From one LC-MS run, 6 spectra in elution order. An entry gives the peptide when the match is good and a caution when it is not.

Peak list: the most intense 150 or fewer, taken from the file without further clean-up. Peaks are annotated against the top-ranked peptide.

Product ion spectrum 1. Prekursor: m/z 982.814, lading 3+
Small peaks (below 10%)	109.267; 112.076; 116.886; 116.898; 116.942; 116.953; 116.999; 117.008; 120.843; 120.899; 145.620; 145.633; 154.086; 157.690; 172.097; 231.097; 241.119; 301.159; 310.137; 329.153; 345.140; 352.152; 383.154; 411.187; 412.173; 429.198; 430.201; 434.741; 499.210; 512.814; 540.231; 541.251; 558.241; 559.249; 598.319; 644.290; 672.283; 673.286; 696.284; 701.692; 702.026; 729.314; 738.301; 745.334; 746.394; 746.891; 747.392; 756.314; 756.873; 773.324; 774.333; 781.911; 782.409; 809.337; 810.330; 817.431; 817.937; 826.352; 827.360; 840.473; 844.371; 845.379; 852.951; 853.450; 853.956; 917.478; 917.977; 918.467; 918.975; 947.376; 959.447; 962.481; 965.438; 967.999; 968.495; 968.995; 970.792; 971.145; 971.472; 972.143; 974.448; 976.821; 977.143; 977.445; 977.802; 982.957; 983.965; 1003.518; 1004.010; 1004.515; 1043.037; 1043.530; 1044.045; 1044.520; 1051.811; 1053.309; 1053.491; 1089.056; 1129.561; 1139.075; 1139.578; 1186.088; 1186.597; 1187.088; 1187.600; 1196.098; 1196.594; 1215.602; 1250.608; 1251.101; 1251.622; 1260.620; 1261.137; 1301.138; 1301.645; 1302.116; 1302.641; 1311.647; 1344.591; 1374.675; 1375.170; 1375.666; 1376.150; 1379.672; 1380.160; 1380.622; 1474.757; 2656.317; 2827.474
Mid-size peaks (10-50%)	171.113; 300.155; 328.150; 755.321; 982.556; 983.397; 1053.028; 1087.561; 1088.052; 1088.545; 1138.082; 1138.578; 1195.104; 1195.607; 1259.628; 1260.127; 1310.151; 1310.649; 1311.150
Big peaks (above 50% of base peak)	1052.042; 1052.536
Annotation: none
Sequence: unidentified

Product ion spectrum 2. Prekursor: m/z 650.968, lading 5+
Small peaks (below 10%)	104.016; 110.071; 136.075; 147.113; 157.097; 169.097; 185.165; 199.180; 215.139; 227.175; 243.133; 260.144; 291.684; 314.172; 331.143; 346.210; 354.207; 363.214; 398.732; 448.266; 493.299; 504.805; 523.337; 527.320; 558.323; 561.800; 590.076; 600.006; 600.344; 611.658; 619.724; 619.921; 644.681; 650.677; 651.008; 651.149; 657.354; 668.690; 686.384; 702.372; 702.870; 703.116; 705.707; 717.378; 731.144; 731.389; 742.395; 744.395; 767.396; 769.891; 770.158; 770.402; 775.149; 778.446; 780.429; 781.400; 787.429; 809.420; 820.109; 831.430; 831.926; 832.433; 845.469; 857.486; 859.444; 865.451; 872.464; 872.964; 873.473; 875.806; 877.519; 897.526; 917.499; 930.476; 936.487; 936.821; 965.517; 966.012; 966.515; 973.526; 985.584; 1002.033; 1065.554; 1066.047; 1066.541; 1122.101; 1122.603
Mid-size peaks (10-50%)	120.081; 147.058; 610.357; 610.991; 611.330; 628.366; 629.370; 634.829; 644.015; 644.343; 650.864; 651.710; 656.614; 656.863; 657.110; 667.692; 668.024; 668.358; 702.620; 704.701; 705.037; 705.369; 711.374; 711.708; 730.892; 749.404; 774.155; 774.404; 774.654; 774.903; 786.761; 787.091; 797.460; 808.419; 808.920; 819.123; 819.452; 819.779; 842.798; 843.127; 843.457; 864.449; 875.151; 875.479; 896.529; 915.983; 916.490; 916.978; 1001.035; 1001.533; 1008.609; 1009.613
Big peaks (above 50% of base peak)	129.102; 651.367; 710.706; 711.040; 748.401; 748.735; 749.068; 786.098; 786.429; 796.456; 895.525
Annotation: none
Sequence: no peptide assigned

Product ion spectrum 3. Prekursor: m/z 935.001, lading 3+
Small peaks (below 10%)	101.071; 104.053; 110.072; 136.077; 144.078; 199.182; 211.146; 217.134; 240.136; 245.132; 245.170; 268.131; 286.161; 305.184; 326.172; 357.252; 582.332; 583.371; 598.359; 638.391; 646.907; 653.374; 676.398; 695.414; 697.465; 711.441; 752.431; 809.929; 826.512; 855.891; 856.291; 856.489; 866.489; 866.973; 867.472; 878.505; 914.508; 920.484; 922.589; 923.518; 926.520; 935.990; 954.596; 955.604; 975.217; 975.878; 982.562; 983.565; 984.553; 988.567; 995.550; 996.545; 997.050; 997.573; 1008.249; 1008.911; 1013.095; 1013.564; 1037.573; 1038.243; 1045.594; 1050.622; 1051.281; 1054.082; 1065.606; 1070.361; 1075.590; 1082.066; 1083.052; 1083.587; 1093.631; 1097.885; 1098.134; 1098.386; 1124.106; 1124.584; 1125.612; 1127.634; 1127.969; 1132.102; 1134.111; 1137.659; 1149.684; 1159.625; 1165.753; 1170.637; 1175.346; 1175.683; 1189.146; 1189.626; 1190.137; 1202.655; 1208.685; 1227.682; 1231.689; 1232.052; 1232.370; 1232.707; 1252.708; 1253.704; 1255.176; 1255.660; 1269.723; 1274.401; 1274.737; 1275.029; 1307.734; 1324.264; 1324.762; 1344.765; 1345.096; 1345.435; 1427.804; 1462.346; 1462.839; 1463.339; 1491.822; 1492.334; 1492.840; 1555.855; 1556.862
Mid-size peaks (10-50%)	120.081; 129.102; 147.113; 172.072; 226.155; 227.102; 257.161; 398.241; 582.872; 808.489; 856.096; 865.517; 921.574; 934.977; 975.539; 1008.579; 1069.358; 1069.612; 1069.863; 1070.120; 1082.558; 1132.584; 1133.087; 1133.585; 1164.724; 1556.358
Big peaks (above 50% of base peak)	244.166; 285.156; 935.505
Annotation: none
Sequence: no reliable match

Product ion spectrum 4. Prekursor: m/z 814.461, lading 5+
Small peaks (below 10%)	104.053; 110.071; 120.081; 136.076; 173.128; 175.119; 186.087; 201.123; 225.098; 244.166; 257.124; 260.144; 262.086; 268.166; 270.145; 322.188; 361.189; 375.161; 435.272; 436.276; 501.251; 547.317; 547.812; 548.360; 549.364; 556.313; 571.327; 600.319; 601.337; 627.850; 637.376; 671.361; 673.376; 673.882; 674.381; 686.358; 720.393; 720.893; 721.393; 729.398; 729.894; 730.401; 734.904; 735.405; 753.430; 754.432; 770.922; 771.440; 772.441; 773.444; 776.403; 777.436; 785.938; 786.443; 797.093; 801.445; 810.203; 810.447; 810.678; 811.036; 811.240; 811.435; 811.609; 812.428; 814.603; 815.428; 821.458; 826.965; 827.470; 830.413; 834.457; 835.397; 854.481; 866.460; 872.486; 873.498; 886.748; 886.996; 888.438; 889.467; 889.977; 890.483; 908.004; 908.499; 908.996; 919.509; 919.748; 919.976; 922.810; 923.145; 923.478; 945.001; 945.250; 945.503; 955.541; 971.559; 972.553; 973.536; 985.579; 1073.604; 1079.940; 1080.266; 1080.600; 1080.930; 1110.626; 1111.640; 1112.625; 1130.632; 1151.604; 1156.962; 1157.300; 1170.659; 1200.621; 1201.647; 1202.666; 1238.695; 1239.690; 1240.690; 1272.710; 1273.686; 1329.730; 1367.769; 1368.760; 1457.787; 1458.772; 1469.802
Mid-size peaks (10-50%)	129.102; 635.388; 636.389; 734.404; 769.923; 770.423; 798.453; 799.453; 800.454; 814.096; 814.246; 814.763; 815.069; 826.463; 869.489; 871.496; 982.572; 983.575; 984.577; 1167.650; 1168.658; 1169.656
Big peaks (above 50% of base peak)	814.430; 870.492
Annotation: none
Sequence: not identified
Seems to contain ions of: MKTPITVTVTGAAGQIAYSLLFR (3+), giving y1 175.119, b2 260.144, y2 322.188, b3 361.189, y3 435.272, b5 571.327, y5 635.388, b7 771.440, y6 798.453, y7 869.489, b8 872.486, b9 971.559, y8 982.572, y9 1110.626, y10 1167.650, y11 1238.695

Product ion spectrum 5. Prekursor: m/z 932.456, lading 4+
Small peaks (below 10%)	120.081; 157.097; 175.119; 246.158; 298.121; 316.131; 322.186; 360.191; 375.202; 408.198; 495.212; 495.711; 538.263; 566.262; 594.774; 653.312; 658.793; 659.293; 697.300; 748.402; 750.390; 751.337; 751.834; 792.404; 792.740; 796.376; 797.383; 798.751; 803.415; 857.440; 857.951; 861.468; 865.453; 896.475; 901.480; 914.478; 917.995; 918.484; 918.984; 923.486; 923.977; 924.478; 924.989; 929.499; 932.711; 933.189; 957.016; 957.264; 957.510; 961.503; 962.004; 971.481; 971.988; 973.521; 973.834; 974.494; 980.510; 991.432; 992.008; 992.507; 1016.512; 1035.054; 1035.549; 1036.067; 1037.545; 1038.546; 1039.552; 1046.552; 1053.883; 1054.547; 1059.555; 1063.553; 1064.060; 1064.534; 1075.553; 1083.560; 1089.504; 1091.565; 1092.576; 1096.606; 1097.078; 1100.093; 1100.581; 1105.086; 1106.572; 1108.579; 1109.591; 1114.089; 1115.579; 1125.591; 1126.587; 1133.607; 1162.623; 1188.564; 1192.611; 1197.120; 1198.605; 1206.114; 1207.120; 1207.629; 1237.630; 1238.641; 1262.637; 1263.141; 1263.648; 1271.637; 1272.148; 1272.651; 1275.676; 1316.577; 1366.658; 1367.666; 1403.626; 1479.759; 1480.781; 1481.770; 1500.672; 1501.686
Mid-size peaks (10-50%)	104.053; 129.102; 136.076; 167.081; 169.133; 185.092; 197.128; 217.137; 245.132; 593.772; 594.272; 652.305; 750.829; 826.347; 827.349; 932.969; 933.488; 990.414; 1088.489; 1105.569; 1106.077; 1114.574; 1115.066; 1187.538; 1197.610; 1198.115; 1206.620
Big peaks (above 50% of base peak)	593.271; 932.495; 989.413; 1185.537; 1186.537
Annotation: none
Sequence: no confident match

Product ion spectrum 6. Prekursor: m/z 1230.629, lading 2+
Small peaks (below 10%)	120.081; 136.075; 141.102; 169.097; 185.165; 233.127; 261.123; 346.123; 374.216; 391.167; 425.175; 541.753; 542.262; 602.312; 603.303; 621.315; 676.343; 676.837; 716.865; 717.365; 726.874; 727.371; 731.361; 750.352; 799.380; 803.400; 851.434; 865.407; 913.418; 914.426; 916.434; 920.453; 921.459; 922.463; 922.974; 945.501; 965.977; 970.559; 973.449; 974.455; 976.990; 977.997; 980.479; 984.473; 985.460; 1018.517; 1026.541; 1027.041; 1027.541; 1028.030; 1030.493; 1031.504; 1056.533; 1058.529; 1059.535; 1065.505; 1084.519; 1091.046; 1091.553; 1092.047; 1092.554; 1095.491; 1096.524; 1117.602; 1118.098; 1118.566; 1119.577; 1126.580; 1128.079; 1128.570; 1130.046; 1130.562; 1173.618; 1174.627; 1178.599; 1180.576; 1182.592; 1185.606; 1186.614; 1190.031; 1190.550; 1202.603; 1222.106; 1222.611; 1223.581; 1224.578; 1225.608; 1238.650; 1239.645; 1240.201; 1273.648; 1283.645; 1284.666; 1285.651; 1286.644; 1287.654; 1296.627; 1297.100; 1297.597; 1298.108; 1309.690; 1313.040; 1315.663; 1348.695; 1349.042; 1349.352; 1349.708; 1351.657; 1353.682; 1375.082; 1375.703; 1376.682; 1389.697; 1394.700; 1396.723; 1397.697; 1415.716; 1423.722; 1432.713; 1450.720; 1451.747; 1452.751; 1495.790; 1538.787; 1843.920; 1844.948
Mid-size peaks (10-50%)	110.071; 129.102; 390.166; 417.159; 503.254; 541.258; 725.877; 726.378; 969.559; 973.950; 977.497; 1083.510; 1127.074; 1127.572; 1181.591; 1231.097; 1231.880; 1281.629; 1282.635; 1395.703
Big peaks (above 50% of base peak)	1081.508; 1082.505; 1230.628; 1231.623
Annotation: none
Sequence: no reliable match

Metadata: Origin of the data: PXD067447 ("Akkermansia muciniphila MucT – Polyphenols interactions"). Sample source (organism): Akkermansia muciniphila ATCC BAA-835. Experimental condition: strain: MucT (ATCC BAA-835); material: cells; medium: basal medium; treatment: vehicle control; time: 12 h. The digesting enzyme was trypsin. MS/MS on Orbitrap Exploris 480, fragmentation by HCD.